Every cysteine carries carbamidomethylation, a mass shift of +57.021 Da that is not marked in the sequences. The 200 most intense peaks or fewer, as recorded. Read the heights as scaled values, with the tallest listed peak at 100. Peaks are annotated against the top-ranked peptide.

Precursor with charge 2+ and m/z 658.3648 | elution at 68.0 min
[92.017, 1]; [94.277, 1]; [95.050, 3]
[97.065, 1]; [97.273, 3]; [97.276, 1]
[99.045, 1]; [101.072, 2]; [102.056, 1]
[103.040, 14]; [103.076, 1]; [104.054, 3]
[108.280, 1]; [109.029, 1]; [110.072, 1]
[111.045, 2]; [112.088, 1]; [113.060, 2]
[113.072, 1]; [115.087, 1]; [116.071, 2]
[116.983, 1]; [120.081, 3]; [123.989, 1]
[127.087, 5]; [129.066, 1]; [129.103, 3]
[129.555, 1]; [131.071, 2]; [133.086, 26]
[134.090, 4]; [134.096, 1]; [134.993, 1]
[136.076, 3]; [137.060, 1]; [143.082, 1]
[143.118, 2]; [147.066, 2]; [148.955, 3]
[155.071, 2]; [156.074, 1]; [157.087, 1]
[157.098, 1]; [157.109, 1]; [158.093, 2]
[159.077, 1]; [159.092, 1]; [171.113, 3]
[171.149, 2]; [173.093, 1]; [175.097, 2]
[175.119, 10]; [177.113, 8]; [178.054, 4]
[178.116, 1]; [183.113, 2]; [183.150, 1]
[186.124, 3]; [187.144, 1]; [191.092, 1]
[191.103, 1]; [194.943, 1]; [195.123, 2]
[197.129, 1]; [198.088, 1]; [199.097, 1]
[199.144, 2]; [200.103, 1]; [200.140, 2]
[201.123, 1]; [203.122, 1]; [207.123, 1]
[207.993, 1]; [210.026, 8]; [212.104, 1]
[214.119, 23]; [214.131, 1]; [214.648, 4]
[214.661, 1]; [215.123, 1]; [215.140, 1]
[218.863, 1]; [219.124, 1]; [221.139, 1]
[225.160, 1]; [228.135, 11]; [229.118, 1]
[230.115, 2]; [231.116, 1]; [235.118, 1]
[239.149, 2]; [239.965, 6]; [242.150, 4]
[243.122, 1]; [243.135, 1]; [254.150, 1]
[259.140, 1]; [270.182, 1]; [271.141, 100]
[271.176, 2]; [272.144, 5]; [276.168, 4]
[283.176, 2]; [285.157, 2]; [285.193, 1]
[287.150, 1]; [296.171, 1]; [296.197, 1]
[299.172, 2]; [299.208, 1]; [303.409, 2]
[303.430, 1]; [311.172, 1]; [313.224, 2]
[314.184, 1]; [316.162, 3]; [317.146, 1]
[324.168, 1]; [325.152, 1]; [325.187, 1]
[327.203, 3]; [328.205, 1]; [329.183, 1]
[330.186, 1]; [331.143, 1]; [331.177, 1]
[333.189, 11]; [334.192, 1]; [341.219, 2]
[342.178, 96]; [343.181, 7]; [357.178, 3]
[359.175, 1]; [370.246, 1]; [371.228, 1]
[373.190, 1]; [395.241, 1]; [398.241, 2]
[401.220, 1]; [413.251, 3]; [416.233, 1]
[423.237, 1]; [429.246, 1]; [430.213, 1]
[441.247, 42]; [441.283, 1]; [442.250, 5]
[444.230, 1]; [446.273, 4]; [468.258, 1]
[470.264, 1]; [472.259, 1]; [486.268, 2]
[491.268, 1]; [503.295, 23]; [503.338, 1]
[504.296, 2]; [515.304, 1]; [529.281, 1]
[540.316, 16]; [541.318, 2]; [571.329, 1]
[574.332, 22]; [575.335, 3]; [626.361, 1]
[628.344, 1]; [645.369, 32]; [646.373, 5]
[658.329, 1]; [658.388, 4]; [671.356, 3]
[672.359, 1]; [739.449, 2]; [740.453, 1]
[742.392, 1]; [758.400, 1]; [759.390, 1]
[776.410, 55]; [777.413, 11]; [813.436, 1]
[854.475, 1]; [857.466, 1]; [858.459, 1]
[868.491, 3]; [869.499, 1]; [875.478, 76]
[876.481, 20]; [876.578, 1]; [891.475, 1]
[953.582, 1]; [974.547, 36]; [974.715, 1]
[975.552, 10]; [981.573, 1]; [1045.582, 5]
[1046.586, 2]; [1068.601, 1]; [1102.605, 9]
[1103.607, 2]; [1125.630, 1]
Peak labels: 175.119 is y1 +R, 276.168 is y2 +T, 333.189 is y3 +G, 446.273 is y4 +L, 503.295 is y5 +G, 574.332 is y6 +A, 645.369 is y7 +A, 776.410 is y8 +M, 875.478 is y9 +V, 974.547 is y10 +V, 1045.582 is y11 +A, 1102.605 is y12 +G, 214.119 is b2 +[Carbamyl]-GL, 271.141 is b3 +G, 342.178 is b4 +A, 441.247 is b5 +V, 540.316 is b6 +V, 671.356 is b7 +M, 742.392 is b8 +A, 813.436 is b9 +A, 157.109 is y1-H2O, 158.093 is y1-NH3, 259.140 is y2-NH3, 316.162 is y3-NH3, 429.246 is y4-NH3, 486.268 is y5-NH3, 628.344 is y7-NH3, 314.184 is y7-H2O²⁺, 758.400 is y8-H2O, 759.390 is y8-NH3, 857.466 is y9-H2O, 858.459 is y9-NH3, 324.168 is b4-H2O, 423.237 is b5-H2O, 186.124 is a2, 413.251 is a5, 101.072 is int. GA-CO, 115.087 is int. AA-CO, 129.066 is int. GA, 143.082 is int. AA, 143.118 is int. LG-CO, 159.077 is int. GT, 171.113 is int. LG, 171.149 is int. VV-CO, 199.144 is int. VV, 200.103 is int. AAG, 203.122 is int. VM-CO, 228.135 is int. GAV, 231.116 is int. VM, 242.150 is int. LGA, 270.182 is int. AVV, 299.172 is int. AGLG, 327.203 is int. GAVV, 329.183 is int. GLGT, 330.186 is int. VVM, 331.143 is int. MAAG, 341.219 is int. LGAV, 373.190 is int. VMAA, 401.220 is int. AVVM, 104.054 is immonium M, 112.088 is immonium R-NH3, 272.144 is b3 13C, 328.205 is int. GAVV 13C, 334.192 is y3 13C, 343.181 is b4 13C, 442.250 is b5 13C, 504.296 is y5 13C, 541.318 is b6 13C, 575.335 is y6 13C, 646.373 is y7 13C, 672.359 is b7 13C, 777.413 is y8 13C, 876.481 is y9 13C, 975.552 is y10 13C, 1046.586 is y11 13C, 1103.607 is y12 13C
Best match: [Carbamyl]-GLGAVVMAAGLGTR
Probability correct: 90%
Mods: carbamylation on the N-terminus
Molecular formula: C55H98N18O17S
Backbone bonds with an ion: 12 of 13
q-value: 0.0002
Taxon: Candidatus Nitrospira
Measured neutral mass: 1314.715 Da

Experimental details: organism=Candidatus Nitrospira inopinata. Proteomics of the comammox bacterium Nitrospira inopinata grown on guanidine or ammonium as sole substrate. The design compares protein expression between the two substrate treatments, with replicate cultures. The proteins were cleaved with trypsin. Which instrument and fragmentation? Q Exactive HF and HCD.